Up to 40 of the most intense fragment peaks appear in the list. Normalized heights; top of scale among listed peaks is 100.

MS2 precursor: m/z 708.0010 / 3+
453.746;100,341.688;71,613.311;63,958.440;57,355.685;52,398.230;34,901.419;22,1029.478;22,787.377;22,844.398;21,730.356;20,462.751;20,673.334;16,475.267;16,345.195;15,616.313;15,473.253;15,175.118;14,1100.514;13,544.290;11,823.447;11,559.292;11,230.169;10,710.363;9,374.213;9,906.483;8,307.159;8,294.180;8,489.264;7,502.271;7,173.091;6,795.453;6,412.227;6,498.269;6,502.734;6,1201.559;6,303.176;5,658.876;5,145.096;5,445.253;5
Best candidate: (tmt)-N(deam)GAAS(ph)PLTAAGGGGGGGGGAAGAR 0.90
Elemental formula: C79[13C]4H138N28[15N]O34P
Precursor error: +0.4 ppm
Source protein: Uncharacterized protein (CHLRE_03g181100v5, A0A2K3DXS8)
Residues: 530-553
Assignments: {"internal TA-CO": 145.096, "internal TA": 173.091, "y1+": 175.118, "intact tag": 230.169, "y3+": 303.176, "b1+": 345.195, "y4+": 374.213, "y5+": 445.253, "b3+": 473.253, "y6+": 502.271, "b4+": 544.290, "y7+": 559.292, "b5-H3PO4+": 613.311, "y8+": 616.313, "y9+": 673.334, "b6-H3PO4+": 710.363, "y10+": 730.356, "y11+": 787.377, "b7-H3PO4+": 823.447, "y12+": 844.398, "y13+": 901.419, "y14+": 958.440, "y15+": 1029.478, "y16+": 1100.514, "y17+": 1201.559}

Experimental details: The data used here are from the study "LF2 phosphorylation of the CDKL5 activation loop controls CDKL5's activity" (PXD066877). The analysed material came from Chlamydomonas reinhardtii. Recorded for this sample: method: TMT 6-plex, Q Exactive Plus. For digestion, trypsin was used. The fragmentation method was HCD.